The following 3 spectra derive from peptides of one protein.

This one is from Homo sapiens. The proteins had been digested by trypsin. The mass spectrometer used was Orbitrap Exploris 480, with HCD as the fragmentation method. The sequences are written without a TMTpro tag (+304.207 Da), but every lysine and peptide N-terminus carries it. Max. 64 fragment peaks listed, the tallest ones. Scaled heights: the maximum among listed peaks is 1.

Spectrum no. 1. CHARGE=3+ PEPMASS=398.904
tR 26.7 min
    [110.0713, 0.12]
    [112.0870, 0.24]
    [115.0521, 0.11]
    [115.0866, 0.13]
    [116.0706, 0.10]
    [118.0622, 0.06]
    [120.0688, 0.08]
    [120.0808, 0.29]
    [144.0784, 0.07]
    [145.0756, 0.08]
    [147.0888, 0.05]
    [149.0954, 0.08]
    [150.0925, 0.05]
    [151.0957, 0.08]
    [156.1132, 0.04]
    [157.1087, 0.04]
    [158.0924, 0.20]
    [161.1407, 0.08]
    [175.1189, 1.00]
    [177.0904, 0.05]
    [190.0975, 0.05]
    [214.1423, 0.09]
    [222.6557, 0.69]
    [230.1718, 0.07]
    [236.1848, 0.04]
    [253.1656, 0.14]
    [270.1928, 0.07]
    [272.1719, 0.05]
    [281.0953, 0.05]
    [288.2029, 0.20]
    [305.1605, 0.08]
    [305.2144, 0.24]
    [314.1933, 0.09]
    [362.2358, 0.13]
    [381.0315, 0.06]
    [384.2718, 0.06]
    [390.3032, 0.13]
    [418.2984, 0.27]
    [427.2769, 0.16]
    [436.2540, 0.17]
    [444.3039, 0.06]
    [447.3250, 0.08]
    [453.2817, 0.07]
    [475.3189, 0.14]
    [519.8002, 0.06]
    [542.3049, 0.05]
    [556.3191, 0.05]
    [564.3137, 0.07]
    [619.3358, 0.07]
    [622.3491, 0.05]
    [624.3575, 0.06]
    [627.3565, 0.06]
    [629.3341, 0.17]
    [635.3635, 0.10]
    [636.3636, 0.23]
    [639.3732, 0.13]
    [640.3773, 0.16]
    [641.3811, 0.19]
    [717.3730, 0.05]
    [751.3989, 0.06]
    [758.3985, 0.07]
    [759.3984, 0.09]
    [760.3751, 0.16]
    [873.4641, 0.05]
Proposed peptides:
1) LMSDLRR | confident, 98%
Assignments:
175.12 → y(1)
222.66 → y(3)++
418.30 → b(1)
112.09 → Imm-R-NH3
305.21 → intact tag
158.09 → y(1)-NH3
629.33 → y(5)-NH3
427.28 → y(3)-NH3
760.38 → y(6)-NH3
390.30 → a(1)
314.19 → y(2)-NH3
214.14 → y(3)-NH3++
759.40 → y(6)-H2O
270.19 → internal LR
444.30 → y(3)
751.40 → b(4)
542.30 → y(4)-NH3
157.11 → y(1)-H2O

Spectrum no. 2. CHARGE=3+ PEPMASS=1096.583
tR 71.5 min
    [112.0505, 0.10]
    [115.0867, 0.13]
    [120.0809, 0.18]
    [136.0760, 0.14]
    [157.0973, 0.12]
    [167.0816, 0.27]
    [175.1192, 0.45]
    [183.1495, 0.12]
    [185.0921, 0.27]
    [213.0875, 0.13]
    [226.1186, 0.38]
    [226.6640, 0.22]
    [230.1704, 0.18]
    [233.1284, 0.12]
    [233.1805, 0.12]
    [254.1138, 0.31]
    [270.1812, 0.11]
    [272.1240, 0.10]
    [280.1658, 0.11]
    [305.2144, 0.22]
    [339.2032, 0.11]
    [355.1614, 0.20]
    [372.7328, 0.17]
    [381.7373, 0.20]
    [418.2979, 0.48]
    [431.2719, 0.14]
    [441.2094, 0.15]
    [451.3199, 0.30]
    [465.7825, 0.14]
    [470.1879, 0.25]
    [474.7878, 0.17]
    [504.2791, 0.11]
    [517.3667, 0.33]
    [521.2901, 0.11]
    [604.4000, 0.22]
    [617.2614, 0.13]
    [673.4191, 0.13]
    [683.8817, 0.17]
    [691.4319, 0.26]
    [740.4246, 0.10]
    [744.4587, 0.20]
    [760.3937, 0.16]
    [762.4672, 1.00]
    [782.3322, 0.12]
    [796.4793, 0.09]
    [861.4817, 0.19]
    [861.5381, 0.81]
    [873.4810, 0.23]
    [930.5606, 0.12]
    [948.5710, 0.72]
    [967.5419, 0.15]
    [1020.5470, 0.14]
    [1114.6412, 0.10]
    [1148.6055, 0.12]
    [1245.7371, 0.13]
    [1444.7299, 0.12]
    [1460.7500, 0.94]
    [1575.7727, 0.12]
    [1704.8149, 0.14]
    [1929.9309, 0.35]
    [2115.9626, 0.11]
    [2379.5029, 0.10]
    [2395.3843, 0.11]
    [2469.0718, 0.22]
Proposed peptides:
1) LVSSAVSPSIIPQEDPSQQFLQQSLER | confident, 99%
Assignments:
762.47 → b(5)
1460.75 → y(12)
861.54 → b(6)
948.57 → b(7)
418.30 → b(1)
175.12 → y(1)
226.12 → internal PQ
1929.93 → y(16)
517.37 → b(2)
254.11 → internal SPS-H2O
185.09 → internal SP
167.08 → internal SP-H2O
691.43 → b(4)
470.19 → internal PQED
873.48 → y(7)
604.40 → b(3)
305.21 → intact tag
355.16 → internal PQE
744.46 → b(5)-H2O
120.08 → Imm-F
760.39 → y(6)
441.21 → internal PSQQ
1020.55 → y(8)
1704.81 → y(14)
1245.74 → b(10)
673.42 → b(4)-H2O
213.09 → internal DP
1148.61 → y(9)
930.56 → b(7)-H2O
1575.77 → y(13)
157.10 → internal SP-CO
504.28 → y(4)
339.20 → internal IPQ
272.12 → internal SPS
1114.64 → b(9)-H2O

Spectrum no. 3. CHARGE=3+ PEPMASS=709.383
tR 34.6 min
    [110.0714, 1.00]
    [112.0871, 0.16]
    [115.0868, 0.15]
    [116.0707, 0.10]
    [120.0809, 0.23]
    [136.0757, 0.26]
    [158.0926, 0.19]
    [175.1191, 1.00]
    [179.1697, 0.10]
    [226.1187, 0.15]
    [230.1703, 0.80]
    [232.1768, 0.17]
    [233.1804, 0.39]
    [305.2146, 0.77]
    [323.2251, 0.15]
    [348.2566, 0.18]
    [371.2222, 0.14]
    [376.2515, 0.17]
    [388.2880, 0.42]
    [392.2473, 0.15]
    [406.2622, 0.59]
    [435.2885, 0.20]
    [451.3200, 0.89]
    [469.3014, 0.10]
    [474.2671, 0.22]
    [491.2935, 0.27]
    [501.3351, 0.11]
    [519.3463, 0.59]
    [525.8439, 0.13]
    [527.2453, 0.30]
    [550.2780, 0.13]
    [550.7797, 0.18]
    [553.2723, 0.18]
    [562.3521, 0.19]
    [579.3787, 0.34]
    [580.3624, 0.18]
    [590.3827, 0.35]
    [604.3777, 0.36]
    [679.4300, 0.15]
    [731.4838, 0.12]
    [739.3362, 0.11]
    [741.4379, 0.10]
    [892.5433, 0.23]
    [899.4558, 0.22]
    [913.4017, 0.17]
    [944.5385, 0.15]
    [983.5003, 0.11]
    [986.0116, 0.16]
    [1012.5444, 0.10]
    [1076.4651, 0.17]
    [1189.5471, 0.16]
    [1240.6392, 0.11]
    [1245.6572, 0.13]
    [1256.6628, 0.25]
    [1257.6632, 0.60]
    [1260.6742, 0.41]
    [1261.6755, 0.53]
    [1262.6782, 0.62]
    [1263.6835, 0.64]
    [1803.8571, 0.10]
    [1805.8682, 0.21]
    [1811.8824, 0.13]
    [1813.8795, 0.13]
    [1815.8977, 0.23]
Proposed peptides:
1) AKELYSSGEFSSGR | confident, 99%
Assignments:
175.12 → y(1)
305.21 → intact tag
136.08 → Imm-Y
120.08 → Imm-F
158.09 → y(1)-NH3
553.27 → y(5)
348.26 → a(1)
913.40 → y(9)
376.25 → b(1)
1076.47 → y(10)
1189.55 → y(11)
112.09 → Imm-R-NH3
525.84 → b(4)++
739.34 → y(7)
469.30 → b(3)++

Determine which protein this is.
Integrator complex subunit 4 (INTS4, Q96HW7).

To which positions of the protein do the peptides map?
LMSDLRR (325-331), AKELYSSGEFSSGR (339-352), LVSSAVSPSIIPQEDPSQQFLQQSLER (594-620).

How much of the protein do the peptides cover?
Of 963 residues, they cover 48 (5%).